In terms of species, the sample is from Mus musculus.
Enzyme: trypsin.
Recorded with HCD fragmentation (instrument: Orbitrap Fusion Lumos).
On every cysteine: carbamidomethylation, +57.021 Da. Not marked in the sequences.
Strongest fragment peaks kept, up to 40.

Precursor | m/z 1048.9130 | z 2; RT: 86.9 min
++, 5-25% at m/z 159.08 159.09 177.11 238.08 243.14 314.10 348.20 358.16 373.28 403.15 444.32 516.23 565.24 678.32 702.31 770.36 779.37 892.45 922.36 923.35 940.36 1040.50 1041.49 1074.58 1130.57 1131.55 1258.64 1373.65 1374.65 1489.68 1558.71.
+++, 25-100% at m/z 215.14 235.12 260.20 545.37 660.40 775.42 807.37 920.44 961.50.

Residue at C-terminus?
Lysine, K.

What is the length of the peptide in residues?
The peptide has 18 residues.

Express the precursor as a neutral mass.
The m/z less the proton mass (1.00728), all multiplied by 2, is 2095.811 Da.

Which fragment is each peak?
159.08: b2
159.09: imm W
260.20: y2
373.28: y3
403.15: internal-DDTA
444.32: y4
545.37: y5
660.40: y6
775.42: y7
961.50: y8
1074.58: y9
1258.64: y11-H3PO4
1373.65: y12-H3PO4
1374.65: y12-H3PO4+i

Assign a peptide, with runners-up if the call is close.
GTGQS(ph)DDS(ph)DIWDDTALIK [good, 90%]; alternatively GT(ph)GQSDDS(ph)DIWDDTALIK [speculative, 10%]
Too few site-determining ions to place the modification firmly.

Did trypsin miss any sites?
It has none.

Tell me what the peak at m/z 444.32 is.
The m/z 444.32 peak is y4, meaning the last 4 residues (ALIK), charge 1+.

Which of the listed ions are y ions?
y2, y3, y4, y5, y6, y7, y8 and y9.